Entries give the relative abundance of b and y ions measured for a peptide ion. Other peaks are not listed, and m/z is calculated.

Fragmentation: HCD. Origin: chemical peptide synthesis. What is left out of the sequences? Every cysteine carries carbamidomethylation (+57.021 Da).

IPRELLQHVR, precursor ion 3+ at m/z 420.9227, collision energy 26
175.119=50 [y1] 206.127=50 [y3++] 274.187=60 [y2] 305.190=20 [b5++]
326.698=10 [y5++] 411.246=220 [y3] 425.761=20 [b7++] 494.290=20 [b8++]
496.288=50 [b4] 525.812=50 [y8++] 539.305=170 [y4] 574.338=1000 [y9++]
609.372=160 [b5] 652.389=20 [y5] 722.456=100 [b6] 850.515=50 [b7]

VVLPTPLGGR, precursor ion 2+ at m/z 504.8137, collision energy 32
199.144=580 [b2] 250.153=140 [y5++] 289.162=30 [y3] 300.677=30 [y6++]
312.228=50 [b3] 349.203=190 [y7++] 402.246=20 [y4] 405.745=90 [y8++]
499.299=360 [y5] 600.346=110 [y6] 697.399=1000 [y7] 810.483=240 [y8]
909.552=20 [y9]

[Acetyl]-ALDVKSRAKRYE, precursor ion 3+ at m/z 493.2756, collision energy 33
227.139=50 [b2] 311.124=10 [y2] 342.166=30 [b3] 455.249=100 [y7++]
467.225=20 [y3] 519.296=280 [y8++] 568.830=510 [y9++] 569.329=300 [b5]
626.344=1000 [y10++] 666.357=30 [y5] 682.886=410 [y11++]

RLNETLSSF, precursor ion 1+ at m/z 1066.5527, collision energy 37
166.086=184 [y1] 253.118=245 [y2] 270.192=673 [b2] 340.150=102 [y3]
384.235=388 [b3] 513.278=1000 [b4] 614.326=286 [b5] 727.410=122 [b6]
814.442=224 [b7] 901.474=633 [b8]

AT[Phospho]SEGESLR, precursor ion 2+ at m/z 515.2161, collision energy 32
175.119=180 [y1] 253.058=40 [b2] 288.203=50 [y2] 375.235=240 [y3]
389.190=20 [y7++] 504.278=130 [y4] 561.299=1000 [y5] 690.342=440 [y6]
777.374=410 [y7]

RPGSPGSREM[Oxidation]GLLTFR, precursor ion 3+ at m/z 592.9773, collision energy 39
175.119=1000 [y1] 254.161=64 [b2] 311.183=38 [b3] 320.164=26 [b7++]
322.187=167 [y2] 398.215=500 [b4] 423.235=231 [y3] 462.736=64 [b9++]
536.319=372 [y4] 552.289=346 [b6] 564.764=103 [b11++] 613.322=26 [y10++]
621.306=141 [b12++] 639.321=179 [b7] 641.832=26 [y11++] 649.403=115 [y5]
677.848=77 [b13++] 690.359=64 [y12++] 706.425=539 [y6] 728.372=51 [b14++]
762.385=64 [y14++] 801.906=38 [b15++] 810.912=103 [y15++] 853.460=26 [y7]

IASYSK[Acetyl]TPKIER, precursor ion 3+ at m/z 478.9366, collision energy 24
175.119=10 [y1] 185.128=160 [b2] 272.160=20 [b3] 500.793=150 [y8++]
582.325=130 [y9++] 625.841=1000 [y10++] 642.393=60 [y5] 661.359=510 [y11++]
743.441=40 [y6] 913.547=10 [y7] 1000.579=30 [y8]

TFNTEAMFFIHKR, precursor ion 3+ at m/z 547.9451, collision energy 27
175.119=50 [y1] 249.123=170 [b2] 303.214=20 [y2] 363.166=20 [b3]
424.250=30 [y6++] 440.273=70 [y3] 489.771=30 [y7++] 525.289=110 [y8++]
553.357=50 [y4] 589.811=140 [y9++] 640.334=240 [y10++] 697.356=1000 [y11++]
700.425=70 [y5] 770.890=100 [y12++] 847.494=90 [y6] 978.534=50 [y7]
1049.571=60 [y8] 1178.614=40 [y9]